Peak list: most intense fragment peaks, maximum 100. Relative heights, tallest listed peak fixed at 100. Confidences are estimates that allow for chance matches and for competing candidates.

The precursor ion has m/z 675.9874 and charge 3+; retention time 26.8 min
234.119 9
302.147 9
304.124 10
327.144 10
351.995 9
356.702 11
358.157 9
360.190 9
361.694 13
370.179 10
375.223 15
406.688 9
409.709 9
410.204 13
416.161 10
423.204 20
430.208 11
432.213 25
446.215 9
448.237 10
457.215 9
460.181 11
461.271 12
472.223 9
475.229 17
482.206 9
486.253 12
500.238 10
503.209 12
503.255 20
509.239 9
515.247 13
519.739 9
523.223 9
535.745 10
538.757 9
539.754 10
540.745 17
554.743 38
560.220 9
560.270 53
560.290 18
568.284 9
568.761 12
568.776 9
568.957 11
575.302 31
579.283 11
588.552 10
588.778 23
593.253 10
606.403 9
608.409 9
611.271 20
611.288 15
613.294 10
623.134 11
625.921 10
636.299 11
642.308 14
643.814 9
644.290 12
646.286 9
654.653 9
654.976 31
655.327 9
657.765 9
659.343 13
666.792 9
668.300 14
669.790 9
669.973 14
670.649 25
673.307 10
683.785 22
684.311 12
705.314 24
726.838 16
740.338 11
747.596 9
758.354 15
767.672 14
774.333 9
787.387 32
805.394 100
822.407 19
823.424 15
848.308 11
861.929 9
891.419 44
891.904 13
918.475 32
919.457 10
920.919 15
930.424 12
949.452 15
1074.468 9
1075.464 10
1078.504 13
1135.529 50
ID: (cam)-KKM(ox)EDSVGC(cam)LETAEEVK
ID confidence: medium, 75%
Alternative assignments: K(cam)KM(ox)EDSVGC(cam)LETAEEVK - very low, 5%
The site of the modification is ambiguous.
Precursor neutral mass: 2024.940 Da
Peak identities (best match): [(375.22, "y3"), (430.21, "int VGC(cam)L"), (446.22, "b7²⁺"), (486.25, "y4-H2O"), (539.75, "y9²⁺"), (554.74, "b9²⁺"), (575.30, "y5"), (611.29, "b10²⁺"), (654.65, "parent-CH4SO³⁺"), (666.79, "b11-H2O²⁺"), (669.97, "parent-H2O³⁺"), (705.31, "b5"), (774.33, "b6-H2O"), (787.39, "y7-H2O"), (805.39, "y7"), (891.42, "b7"), (918.48, "y8"), (920.92, "y16²⁺"), (930.42, "b8-H2O"), (1078.50, "y9"), (1135.53, "y10")]

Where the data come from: Origin (species): Homo sapiens. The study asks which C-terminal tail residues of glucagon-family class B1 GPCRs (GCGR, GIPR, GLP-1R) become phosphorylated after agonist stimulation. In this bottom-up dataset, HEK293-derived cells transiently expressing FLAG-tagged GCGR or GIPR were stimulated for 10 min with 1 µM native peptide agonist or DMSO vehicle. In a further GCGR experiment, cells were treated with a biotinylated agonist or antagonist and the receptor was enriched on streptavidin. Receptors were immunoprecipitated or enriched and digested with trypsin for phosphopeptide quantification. Sample details: strain: FreeStyle 293-F; material: cells; treatment: glucagon (1-29); dose: 1 µM; time: 10 min. The sample was digested using trypsin.